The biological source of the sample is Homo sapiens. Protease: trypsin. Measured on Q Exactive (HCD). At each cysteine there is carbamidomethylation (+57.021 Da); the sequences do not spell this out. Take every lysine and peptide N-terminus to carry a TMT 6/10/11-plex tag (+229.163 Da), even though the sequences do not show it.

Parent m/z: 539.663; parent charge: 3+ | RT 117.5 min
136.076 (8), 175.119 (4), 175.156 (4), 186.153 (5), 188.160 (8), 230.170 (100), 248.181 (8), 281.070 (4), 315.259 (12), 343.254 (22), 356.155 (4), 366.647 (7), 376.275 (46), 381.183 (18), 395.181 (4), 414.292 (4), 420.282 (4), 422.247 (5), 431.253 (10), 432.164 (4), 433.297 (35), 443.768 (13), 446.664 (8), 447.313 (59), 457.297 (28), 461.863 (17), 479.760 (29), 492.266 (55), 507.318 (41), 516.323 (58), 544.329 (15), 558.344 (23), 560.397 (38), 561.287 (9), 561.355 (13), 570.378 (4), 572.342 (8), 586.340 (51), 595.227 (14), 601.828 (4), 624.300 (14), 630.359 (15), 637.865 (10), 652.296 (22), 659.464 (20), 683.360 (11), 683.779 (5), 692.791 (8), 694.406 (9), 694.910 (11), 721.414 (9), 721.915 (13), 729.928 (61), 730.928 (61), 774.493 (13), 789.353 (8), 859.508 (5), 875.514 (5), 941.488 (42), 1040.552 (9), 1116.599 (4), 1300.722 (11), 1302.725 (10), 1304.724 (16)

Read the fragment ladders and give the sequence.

The precursor ion at m/z 539.663 carries charge 3+, so its neutral mass is 1615.967 Da.

Beginning at water plus a proton (19.018), read the y ions from the C-terminus:
y1 376.275: +357.257 = K(+229.16)
y2 447.313: +71.038 = A
y3 560.397: +113.084 = L/I
y4 659.464: +99.067 = V
y5 774.493: +115.029 = D
MH+ exceeds the last y ion by 842.48, corresponding to a gap, not read here

b ions in order from the N-terminus, measured from a proton (1.007):
b1 343.254: +342.247 = L/I with the terminal +229.16
b2 457.297: +114.043 = N
b3 586.340: +129.043 = E

Joining the ladders at b 586.340 and y 774.493: 257.15 = a gap that fits R + T (order open)

Combined: LNE[257.15]DVLAK. These steps give only the mass of each gap. L is written for L/I.

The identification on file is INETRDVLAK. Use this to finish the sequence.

TR accounts for the 257.15 gap (calc. 257.149).
The whole peptide comes to 1615.966 Da, against 1615.967 measured.

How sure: near certain
Identified fragments: 230.170 cleaved tag, 315.259 a1, 343.254 b1, 376.275 y1, 422.247 b5^2, 447.313 y2, 457.297 b2, 479.760 b6^2, 507.318 y7-H2O^2, 516.323 y7^2, 558.344 a3, 560.397 y3, 586.340 b3, 637.865 y9^2, 659.464 y4, 774.493 y5, 941.488 b6-NH3, 1040.552 b7-NH3